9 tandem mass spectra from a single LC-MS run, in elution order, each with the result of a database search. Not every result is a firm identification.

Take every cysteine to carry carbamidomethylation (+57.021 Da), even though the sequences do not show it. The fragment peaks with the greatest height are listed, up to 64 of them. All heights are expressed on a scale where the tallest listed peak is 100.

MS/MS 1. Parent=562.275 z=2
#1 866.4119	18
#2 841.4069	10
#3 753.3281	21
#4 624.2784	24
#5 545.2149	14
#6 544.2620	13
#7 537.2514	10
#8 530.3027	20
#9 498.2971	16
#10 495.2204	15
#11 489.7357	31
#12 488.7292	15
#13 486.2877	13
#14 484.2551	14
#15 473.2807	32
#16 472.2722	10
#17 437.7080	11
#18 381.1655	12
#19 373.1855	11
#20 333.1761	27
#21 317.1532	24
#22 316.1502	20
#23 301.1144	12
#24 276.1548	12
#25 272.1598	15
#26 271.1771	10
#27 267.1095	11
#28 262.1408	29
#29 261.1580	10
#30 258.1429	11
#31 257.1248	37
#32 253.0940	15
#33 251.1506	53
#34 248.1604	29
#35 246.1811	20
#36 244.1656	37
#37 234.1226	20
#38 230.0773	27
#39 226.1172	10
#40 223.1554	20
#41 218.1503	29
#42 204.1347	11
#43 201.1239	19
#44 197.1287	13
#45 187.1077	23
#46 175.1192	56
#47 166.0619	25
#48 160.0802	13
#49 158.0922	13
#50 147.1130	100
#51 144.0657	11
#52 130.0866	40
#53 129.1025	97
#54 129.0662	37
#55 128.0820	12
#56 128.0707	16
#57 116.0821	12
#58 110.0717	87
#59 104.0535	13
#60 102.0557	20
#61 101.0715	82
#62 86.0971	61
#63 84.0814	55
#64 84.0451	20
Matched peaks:
84.05  immonium E-H2O
84.08  immonium K-NH3
86.10  immonium L/I
101.07  a2
102.06  immonium E
129.07  b2
129.10  y1-H2O
130.09  y1-NH3
147.11  y1
248.16  y2
257.12  b3
488.73  y9-H2O++
537.25  y5
624.28  y6
753.33  y7
866.41  y8
Plausible peptides: {"GAQIESSSDTK picked at isotope +1": "90%"}

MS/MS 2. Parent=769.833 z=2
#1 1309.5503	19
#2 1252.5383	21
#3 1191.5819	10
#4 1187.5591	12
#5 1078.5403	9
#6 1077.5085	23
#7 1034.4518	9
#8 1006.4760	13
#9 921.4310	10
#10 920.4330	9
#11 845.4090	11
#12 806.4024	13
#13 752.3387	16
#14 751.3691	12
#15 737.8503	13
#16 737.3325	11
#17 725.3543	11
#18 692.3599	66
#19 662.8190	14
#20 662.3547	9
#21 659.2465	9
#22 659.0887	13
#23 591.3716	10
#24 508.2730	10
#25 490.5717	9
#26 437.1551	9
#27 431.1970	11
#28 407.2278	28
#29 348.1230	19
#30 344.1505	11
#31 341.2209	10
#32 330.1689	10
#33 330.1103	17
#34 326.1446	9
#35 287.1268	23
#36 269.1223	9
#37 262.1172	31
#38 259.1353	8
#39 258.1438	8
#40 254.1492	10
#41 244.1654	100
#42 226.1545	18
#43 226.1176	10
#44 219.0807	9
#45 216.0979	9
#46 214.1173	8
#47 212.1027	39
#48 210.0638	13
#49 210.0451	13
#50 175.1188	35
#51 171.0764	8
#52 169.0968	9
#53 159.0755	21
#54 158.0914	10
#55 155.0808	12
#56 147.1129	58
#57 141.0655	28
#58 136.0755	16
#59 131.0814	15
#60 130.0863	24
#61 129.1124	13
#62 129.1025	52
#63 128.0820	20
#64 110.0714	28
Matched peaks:
129.10  y1-H2O
130.09  y1-NH3
131.08  a2
136.08  immonium Y
141.07  b2-H2O
147.11  y1
159.08  b2
212.10  b3-H2O
226.15  y2-H2O
244.17  y2
269.12  b4-H2O
326.14  b5-H2O
344.15  b5
407.23  y3
508.27  y4
692.36  y6
806.40  y7
921.43  y8
1252.54  y11
1309.55  y12
Plausible peptides: {"GTAGGCNN(+0.98)NPSTYPK": "80%", "GTAGGCN(+0.98)NNPSTYPK": "15%"}

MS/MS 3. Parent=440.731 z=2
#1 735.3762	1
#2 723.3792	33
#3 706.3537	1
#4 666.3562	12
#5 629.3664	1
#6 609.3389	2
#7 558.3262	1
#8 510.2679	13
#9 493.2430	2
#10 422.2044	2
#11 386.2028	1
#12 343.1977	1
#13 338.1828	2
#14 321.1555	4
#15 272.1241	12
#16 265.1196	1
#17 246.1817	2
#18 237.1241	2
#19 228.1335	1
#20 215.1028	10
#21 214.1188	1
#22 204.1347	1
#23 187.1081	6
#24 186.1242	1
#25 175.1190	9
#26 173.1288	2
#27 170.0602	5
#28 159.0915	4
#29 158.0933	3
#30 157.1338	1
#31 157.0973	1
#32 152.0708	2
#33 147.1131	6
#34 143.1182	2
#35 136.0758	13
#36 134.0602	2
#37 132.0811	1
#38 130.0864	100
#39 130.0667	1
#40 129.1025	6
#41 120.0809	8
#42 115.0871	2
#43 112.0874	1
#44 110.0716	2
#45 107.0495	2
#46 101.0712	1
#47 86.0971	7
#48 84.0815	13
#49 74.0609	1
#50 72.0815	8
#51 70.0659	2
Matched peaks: nothing assigned
Plausible peptides: not identified

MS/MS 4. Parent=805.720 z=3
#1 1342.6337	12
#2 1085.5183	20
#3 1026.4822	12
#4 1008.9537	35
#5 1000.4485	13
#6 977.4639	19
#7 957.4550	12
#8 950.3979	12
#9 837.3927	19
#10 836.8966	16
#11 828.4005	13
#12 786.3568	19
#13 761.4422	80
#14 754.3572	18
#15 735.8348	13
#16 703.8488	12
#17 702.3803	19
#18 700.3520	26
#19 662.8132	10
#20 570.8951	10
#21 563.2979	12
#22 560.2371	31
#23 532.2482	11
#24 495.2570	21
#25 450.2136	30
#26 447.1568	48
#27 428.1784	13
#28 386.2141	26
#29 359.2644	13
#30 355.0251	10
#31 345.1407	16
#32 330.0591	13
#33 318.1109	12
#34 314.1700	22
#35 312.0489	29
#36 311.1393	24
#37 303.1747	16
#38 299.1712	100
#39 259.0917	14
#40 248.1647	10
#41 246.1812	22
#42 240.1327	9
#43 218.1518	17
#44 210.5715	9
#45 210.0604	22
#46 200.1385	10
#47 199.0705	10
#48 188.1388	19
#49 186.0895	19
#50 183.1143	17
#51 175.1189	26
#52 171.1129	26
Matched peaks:
171.11  b2
175.12  y1
299.17  b3
303.17  y2
345.14  int(TNE)
386.21  y3-CH4SO
450.21  y3
563.30  y4
662.81  y10-H2O++
700.35  y5
735.83  y11++
786.36  y12++
828.40  y6
836.90  y13++
837.39  y13++ M+1
957.46  y7
1000.45  y16-NH3++
1008.95  y16++
1085.52  y8
1342.63  y10
Plausible peptides: {"LGQVTNETTQEQQEQHIM(+15.99)QR picked at isotope +1": "99%"}

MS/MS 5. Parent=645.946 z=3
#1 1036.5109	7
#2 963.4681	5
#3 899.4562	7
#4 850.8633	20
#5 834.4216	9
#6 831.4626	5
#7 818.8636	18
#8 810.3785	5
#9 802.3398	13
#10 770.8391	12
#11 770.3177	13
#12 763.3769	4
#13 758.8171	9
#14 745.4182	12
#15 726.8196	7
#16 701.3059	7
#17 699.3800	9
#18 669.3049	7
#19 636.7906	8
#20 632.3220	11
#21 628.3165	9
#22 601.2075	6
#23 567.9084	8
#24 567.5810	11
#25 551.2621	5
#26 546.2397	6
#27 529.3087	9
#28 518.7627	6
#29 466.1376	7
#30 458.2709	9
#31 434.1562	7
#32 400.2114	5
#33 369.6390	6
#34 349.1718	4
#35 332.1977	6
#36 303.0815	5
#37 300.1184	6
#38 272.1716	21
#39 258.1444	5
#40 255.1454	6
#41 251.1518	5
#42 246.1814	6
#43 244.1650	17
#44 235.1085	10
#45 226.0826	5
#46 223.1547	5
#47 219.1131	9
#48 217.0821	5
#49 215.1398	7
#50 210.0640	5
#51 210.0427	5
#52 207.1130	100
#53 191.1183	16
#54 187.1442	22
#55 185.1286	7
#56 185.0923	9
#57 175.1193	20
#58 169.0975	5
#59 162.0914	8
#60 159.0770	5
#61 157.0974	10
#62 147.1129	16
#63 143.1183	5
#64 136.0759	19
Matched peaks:
175.12  y1
207.11  a2
235.11  b2
255.15  y2-NH3
258.14  int(ASV)
272.17  y2
300.12  int(PSD)
458.27  y4
529.31  y5
567.58  y16+++
601.21  int(PSDEGD)
636.79  y12++
669.30  y13-CH4SO++
699.38  y7-CH4SO
701.31  y13++
726.82  y14-CH4SO++
758.82  y14++
763.38  y7
802.34  y15++
818.86  y16-CH4SO++
834.42  y8
850.86  y16++
899.46  y9-CH4SO
963.47  y9
1036.51  y10-CH4SO
Plausible peptides: {"SFPSDEGDHEASM(+15.99)ASVPR picked at isotope +1": "99%"}

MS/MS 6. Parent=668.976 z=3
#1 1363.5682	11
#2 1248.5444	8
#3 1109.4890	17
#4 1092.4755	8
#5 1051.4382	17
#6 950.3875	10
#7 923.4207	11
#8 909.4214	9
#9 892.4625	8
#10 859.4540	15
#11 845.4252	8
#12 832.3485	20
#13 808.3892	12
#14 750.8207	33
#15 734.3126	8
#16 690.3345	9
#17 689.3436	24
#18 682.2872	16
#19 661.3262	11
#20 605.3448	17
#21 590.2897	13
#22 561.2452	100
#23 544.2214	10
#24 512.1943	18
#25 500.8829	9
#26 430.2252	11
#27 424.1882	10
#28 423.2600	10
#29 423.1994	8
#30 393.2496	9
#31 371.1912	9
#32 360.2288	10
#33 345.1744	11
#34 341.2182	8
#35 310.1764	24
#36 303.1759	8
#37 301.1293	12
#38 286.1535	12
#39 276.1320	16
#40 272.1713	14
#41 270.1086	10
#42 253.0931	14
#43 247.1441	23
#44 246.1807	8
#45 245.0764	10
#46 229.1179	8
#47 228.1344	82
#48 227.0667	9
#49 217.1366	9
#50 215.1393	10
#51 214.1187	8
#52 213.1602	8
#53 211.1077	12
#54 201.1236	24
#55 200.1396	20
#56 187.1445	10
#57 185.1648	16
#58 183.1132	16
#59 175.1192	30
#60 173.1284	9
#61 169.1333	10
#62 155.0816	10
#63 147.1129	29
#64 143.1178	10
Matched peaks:
175.12  y1
200.14  a2
211.11  b2-NH3
228.13  b2
286.15  y2-NH3
303.18  y2
341.22  b3
682.29  y11++
750.82  y12++
832.35  y13++
1248.54  y10
1363.57  y11
Plausible peptides: {"INIYHDCDDGIKPCQR picked at isotope +1": "45%", "LNIYHDCDDGLKPCQR picked at isotope +1": "45%"}

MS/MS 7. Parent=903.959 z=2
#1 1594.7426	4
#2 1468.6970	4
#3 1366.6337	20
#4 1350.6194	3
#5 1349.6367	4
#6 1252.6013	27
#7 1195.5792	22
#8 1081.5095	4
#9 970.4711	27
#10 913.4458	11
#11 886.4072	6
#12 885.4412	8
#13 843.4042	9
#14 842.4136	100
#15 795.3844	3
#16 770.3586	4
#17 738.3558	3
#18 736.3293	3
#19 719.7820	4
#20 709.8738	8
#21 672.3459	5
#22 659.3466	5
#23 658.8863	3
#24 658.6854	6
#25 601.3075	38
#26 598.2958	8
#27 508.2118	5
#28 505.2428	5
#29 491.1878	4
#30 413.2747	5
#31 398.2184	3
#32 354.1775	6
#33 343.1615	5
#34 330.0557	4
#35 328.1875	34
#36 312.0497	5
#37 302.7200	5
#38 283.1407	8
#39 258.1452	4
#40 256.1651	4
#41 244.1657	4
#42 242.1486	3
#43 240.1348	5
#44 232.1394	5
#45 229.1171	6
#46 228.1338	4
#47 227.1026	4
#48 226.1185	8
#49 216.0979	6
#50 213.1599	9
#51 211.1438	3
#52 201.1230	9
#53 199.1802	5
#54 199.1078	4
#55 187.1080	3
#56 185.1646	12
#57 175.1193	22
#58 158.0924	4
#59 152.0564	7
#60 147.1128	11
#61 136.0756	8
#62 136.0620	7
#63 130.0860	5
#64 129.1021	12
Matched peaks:
158.09  y1-NH3
175.12  y1
185.16  a2
201.12  int(ID-CO)
213.16  b2
226.12  int(PQ)
228.13  int(IN)
229.12  int(ID)
232.14  y2
283.14  int(GPQ)
328.19  b3
343.16  int(DIN)
354.18  int(PQGA)
598.30  y13++
601.31  y6
672.35  y7
842.41  y9
913.45  y10
970.47  y11
1081.51  y12-NH3
1195.58  y13
1252.60  y14
1349.64  y15-NH3
1366.63  y15
1594.74  y17
Plausible peptides: {"VIDINGPQGAP(+15.99)GAP(+15.99)GAQGR": "75%"}

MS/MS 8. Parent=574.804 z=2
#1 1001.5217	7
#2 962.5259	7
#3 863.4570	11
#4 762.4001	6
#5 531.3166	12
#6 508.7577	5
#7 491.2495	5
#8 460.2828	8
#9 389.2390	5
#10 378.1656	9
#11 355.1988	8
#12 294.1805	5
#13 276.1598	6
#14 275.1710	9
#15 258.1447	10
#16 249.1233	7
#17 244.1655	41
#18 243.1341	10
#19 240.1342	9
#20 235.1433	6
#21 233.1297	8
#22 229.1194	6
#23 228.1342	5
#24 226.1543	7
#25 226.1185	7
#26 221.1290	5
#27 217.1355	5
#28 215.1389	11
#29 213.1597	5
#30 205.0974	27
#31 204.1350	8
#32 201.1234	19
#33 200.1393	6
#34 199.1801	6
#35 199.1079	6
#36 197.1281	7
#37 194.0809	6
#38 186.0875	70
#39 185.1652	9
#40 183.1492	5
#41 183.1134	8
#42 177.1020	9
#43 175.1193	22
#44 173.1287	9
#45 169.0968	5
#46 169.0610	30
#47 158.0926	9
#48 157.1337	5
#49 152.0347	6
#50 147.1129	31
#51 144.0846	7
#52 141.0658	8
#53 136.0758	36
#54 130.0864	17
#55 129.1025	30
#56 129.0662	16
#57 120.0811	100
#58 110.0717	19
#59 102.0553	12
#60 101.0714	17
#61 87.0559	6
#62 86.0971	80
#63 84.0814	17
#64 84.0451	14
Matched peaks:
84.05  immonium E-H2O
84.08  immonium K-NH3
86.10  immonium L/I
87.06  immonium N
102.06  immonium E
120.08  immonium F
129.10  y1-H2O
130.09  y1-NH3
147.11  y1
177.10  a2
205.10  b2
258.14  y2-H2O
276.16  y2
389.24  y3
460.28  y4
531.32  y5
1001.52  y10
Plausible peptides: {"FGADNIAAIEK": "98%"}

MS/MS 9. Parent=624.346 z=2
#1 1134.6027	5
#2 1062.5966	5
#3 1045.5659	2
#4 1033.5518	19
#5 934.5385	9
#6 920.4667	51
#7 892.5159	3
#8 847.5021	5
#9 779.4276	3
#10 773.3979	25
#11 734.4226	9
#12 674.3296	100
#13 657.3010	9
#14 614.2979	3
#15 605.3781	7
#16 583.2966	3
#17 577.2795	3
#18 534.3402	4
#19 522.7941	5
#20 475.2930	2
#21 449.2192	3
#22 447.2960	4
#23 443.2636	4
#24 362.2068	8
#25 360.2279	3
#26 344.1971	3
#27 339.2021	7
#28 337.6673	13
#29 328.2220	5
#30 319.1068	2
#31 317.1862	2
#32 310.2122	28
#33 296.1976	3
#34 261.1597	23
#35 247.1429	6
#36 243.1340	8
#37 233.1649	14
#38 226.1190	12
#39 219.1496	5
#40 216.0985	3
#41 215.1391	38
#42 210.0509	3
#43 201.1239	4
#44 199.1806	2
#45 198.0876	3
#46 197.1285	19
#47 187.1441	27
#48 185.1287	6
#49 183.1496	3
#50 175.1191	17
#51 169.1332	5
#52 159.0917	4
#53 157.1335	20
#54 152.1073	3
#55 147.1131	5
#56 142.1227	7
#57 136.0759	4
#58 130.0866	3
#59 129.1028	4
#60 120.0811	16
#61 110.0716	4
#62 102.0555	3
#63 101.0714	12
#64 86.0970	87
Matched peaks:
86.10  immonium L/I
120.08  immonium F
175.12  y1
187.14  a2
197.13  b2-H2O
215.14  b2
219.15  int(FV-CO)
233.16  int(IF-CO)
243.13  int(Q(+0.98)I)
247.14  int(FV)
261.16  int(IF)
310.21  b3-H2O
328.22  b3
337.67  y5++
344.20  int(FVP)
360.23  int(IFV)
362.21  int(TIF)
447.30  a4
475.29  b4
577.28  y4
657.30  y5-NH3
674.33  y5
773.40  y6
920.47  y7
1033.55  y8
1134.60  y9
Plausible peptides: {"LTIFVPQ(+0.98)ICR": "85%"}

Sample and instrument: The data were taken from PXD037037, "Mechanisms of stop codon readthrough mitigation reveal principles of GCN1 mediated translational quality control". Species listed for the study: Caenorhabditis elegans and Homo sapiens. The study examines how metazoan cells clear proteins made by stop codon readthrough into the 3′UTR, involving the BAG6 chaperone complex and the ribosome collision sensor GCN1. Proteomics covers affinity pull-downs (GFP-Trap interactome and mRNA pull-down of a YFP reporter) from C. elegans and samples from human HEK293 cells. The peptides come from proteins digested with trypsin. Note that the data were acquired on Q Exactive HF with HCD fragmentation.